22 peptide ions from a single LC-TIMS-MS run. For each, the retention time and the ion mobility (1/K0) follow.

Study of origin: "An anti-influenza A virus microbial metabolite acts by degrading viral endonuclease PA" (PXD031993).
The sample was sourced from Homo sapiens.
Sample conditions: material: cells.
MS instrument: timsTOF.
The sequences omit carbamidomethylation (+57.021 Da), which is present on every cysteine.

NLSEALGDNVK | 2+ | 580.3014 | 28.1 min | 0.932
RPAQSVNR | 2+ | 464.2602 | 1.4 min | 0.796
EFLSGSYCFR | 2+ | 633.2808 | 47.9 min | 0.945
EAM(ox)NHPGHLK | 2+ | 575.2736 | 3.2 min | 0.885
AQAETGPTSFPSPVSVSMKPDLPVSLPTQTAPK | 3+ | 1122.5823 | 71.5 min | 1.117
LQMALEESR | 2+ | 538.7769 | 28.7 min | 0.879
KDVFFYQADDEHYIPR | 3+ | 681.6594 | 44.3 min | 0.955
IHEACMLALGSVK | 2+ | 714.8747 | 39.0 min | 1.041
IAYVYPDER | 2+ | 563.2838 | 29.5 min | 0.926
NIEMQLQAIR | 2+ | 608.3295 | 47.1 min | 0.920
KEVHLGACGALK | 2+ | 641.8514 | 11.7 min | 0.960
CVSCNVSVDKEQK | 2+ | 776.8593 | 8.4 min | 1.028
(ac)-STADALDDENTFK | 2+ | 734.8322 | 42.0 min | 1.047
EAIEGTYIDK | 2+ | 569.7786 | 24.7 min | 0.888
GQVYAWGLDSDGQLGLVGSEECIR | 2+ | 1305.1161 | 73.1 min | 1.336
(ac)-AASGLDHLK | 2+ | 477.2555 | 26.7 min | 0.857
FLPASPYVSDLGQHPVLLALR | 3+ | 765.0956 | 76.7 min | 1.019
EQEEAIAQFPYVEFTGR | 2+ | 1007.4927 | 70.6 min | 1.196
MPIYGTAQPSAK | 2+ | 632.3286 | 24.8 min | 0.969
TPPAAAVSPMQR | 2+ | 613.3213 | 21.6 min | 0.921
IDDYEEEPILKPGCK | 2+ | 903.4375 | 32.7 min | 1.124
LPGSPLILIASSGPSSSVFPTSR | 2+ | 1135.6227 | 81.9 min | 1.334